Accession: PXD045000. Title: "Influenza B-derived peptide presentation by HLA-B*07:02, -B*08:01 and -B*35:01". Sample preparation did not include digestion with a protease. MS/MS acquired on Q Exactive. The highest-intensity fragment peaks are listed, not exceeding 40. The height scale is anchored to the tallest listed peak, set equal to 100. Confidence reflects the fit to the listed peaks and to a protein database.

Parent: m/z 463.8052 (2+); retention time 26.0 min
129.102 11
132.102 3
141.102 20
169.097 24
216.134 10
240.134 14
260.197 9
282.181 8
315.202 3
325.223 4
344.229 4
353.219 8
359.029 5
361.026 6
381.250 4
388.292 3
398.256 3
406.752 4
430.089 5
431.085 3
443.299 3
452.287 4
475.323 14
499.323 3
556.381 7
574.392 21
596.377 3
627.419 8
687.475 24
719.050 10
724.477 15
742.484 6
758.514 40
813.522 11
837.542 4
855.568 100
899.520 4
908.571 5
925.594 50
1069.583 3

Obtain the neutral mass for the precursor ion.
925.596 Da; that is (m/z − 1.00728) times 2.

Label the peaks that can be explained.
| m/z | ion |
|---|---|
| 132.102 | y1 |
| 141.102 | a2 |
| 169.097 | b2 |
| 216.134 | int(SK) |
| 240.134 | b3 |
| 260.197 | y2 |
| 282.181 | int(PAL) |
| 315.202 | int(VSK) |
| 325.223 | a4 |
| 344.229 | int(SKK) |
| 353.219 | b4 |
| 381.250 | int(PALV) |
| 388.292 | y3 |
| 398.256 | b8^2+ |
| 443.299 | int(VSKK) |
| 452.287 | b5 |
| 475.323 | y4 |
| 556.381 | y5-18 |
| 574.392 | y5 |
| 596.377 | int(PALVSK) |
| 687.475 | y6 |
| 758.514 | y7 |
| 855.568 | y8 |

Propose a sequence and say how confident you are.
APALVSKKL
Reliability: firm
Competing matches: none in contention